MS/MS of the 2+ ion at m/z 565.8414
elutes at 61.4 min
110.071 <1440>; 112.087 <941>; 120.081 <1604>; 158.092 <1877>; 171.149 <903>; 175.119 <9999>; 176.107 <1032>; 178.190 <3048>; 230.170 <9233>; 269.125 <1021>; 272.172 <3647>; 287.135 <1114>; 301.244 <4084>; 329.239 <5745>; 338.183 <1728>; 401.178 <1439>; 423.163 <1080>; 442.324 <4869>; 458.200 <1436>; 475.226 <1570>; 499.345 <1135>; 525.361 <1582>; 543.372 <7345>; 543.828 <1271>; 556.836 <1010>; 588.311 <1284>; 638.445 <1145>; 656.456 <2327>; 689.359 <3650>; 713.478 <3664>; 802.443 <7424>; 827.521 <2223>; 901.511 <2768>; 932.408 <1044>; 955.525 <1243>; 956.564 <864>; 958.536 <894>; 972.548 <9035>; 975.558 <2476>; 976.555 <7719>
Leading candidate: [TMT6plex]-VITIGNER
Probability: 99%
Mods: a TMT 6/10/11-plex tag on the N-terminus; Chemical formula: C46[13C]4H88N13[15N]O15; Monoisotopic mass: 1129.6658 Da; Precursor error: +2.2 ppm; Bonds covered: 7 of 7; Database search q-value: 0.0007; Neutral mass: 1129.668 Da
Matched peaks: 175.119 = y1 | 230.170 = intact tag | 802.443 = y7 | 543.372 = b3 | 329.239 = b1 | 442.324 = b2 | 301.244 = a1 | 713.478 = b5 | 689.359 = y6 | 656.456 = b4 | 827.521 = b6 | 158.092 = y1-17 | 525.361 = b3-18 | 475.226 = y4 | 401.178 = y3-17 | 458.200 = y4-17 | 588.311 = y5 | 638.445 = b4-18 | 287.135 = y2-17 | 556.836 = precursor-18^2+ | 112.087 = Imm-R-17 | 956.564 = b7

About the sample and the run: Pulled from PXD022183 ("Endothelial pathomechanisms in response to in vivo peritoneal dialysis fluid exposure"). Taxonomy: Homo sapiens. The proteins were cleaved with trypsin. Spectra were acquired by HCD fragmentation; the instrument was Q Exactive.